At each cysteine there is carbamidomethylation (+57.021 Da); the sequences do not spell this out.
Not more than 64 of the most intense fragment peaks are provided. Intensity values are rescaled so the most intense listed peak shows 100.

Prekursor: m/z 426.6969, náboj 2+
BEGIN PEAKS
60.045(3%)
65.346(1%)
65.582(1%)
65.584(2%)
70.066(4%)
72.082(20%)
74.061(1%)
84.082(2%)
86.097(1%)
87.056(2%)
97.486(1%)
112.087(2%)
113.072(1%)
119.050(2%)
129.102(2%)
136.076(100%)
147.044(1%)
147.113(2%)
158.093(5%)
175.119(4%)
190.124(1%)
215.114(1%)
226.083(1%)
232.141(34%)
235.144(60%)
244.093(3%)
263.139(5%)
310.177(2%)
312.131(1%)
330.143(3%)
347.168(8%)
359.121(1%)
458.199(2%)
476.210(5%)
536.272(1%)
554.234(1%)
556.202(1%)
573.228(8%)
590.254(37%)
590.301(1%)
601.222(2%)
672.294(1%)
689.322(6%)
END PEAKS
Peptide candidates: {"YVNEDGR": "firm, 98%"}
PTMs: none
Chemical formula: C35H53N11O14
Theoretical neutral mass: 851.3773 Da
Bond coverage: 6 of 6
Measured neutral mass: 851.379 Da
Order not fixed by the main ion series: none
Fragment matches: V immonium = 72.08; N immonium = 87.06; R-NH3 immonium = 112.09; Y immonium = 136.08; y1-NH3 = 158.09; y1 = 175.12; y2-NH3 = 215.11; internal NE-H2O = 226.08; y2 = 232.14; a2 = 235.14; internal NE = 244.09; b2 = 263.14; y3-NH3 = 330.14; y3 = 347.17; internal NED = 359.12; y4-H2O = 458.20; y4 = 476.21; y5-NH3 = 573.23; y5 = 590.25; y6-NH3 = 672.29; y6 = 689.32

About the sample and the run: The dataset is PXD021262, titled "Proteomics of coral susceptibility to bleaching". The sample: organism: Montipora capitata; material: coral tissue and skeletal matrix. Enzyme used for proteolysis: trypsin. Instrument = Q Exactive; fragmentation = HCD.